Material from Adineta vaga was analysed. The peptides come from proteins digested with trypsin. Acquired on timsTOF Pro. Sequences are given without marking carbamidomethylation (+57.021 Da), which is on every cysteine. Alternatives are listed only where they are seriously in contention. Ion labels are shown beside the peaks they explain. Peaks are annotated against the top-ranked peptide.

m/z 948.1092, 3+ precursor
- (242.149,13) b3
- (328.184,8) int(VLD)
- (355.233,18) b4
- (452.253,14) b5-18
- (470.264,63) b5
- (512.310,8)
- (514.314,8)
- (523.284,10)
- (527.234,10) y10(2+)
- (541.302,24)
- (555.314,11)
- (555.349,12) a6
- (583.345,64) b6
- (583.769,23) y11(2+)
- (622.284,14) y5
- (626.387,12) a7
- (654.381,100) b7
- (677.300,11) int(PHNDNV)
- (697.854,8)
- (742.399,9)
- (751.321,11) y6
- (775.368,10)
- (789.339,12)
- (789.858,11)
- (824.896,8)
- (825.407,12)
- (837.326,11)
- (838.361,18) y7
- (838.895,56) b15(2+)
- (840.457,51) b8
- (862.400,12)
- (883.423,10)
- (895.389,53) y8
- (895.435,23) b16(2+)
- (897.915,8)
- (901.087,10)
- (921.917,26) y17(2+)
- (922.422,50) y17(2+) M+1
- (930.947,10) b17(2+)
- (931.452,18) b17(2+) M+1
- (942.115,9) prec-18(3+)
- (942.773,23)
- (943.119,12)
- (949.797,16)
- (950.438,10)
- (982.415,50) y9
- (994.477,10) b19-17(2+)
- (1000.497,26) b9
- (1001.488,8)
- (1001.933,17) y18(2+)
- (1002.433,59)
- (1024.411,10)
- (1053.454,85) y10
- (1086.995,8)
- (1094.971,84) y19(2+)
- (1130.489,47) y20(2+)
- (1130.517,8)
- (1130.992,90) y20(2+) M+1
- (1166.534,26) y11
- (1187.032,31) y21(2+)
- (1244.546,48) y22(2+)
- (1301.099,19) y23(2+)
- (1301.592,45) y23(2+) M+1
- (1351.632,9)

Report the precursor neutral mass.
Neutral mass: 2841.306 Da; formula: (m/z − 1.00728) × 3.

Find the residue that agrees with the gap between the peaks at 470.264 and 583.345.
The residue matching the gap of 113.081 is leucine or isoleucine (L/I), residue mass 113.084.

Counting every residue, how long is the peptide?
Its length is 26 residues.

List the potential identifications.
AAVLDIAWCPHNDNVIASGSEDCTVK [high]

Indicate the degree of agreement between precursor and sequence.
Calculated m/z 948.1093 implies an error of -0.1 ppm.

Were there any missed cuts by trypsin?
Zero.

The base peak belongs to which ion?
m/z 654.381 is due to b7, that is, the first 7 residues (AAVLDIA), charge 1+.

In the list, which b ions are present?
b3, b4, b5, b6, b7, b8, b9, b15, b16 and b17.